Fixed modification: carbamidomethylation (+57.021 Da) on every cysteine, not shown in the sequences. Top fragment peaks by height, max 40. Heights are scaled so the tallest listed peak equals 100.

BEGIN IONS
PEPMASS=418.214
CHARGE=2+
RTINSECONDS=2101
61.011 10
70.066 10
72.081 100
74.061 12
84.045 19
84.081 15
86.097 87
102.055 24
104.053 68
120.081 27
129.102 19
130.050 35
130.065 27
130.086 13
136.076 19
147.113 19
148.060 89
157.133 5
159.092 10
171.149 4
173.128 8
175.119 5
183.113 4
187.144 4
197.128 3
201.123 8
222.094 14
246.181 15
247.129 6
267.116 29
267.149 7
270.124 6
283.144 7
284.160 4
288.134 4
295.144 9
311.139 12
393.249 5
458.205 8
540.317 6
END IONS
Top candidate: LSTWTVE - 90%
Elemental formula: C38H58N8O13 | Bonds covered: 3 of 6 | Residues whose order the peaks leave open: L1-S2, T3-T5
Fragment assignments: 72.081 [Imm-V] | 74.061 [Imm-T] | 84.045 [Imm-E-H2O] | 86.097 [Imm-L/I] | 102.055 [Imm-E] | 130.050 [y1-H2O] | 148.060 [y1] | 159.092 [Imm-W] | 173.128 [a2] | 183.113 [b2-H2O] | 201.123 [b2] | 247.129 [y2] | 270.124 [TW-H2O internal] | 284.160 [b3-H2O] | 288.134 [TW internal]

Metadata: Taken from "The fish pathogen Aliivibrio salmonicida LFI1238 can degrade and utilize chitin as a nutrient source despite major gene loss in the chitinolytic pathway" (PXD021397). The analysed material came from Aliivibrio salmonicida LFI1238. The sample: strain: LFI1238; medium: minimal medium with 1% beta-chitin as sole carbon source; time: mid-exponential phase. Protease: trypsin. Acquisition details: instrument Q Exactive, fragmentation HCD.